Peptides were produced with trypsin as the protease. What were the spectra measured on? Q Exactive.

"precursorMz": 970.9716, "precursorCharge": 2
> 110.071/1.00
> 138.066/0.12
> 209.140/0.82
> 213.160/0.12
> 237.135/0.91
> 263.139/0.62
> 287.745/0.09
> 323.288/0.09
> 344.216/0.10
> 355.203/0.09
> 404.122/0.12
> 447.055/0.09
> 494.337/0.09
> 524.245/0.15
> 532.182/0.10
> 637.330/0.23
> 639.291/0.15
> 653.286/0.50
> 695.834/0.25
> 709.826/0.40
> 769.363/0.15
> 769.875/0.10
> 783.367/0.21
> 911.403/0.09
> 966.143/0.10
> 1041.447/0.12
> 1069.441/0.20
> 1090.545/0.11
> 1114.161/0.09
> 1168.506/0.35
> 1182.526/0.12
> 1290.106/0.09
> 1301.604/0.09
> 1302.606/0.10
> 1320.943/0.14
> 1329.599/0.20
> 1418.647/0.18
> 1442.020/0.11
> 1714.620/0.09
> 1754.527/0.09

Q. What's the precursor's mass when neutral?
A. M = (m/z − 1.00728) × 2 = 1939.929 Da.

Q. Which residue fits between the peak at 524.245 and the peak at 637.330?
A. Delta = 113.085; match: leucine or isoleucine (L/I) (residue mass 113.084).

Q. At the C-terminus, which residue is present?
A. Residue: phenylalanine (F).

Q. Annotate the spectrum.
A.
m/z 263.139: y2
m/z 237.135: b2
m/z 524.245: b5
m/z 637.330: b6
m/z 911.403: b8
m/z 1168.506: b10
m/z 653.286: b11(2+)
m/z 1418.647: b12
m/z 709.826: b12(2+)
m/z 783.367: b13(2+)
m/z 209.140: a2
m/z 404.122: internal-C[Carbamidomethyl]NE
m/z 532.182: internal-C[Carbamidomethyl]NEQ
m/z 110.071: immonium H

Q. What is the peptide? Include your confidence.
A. HVSEAIC[Carbamidomethyl]NEQHLFLPF, 99%

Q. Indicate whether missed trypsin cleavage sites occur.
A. No.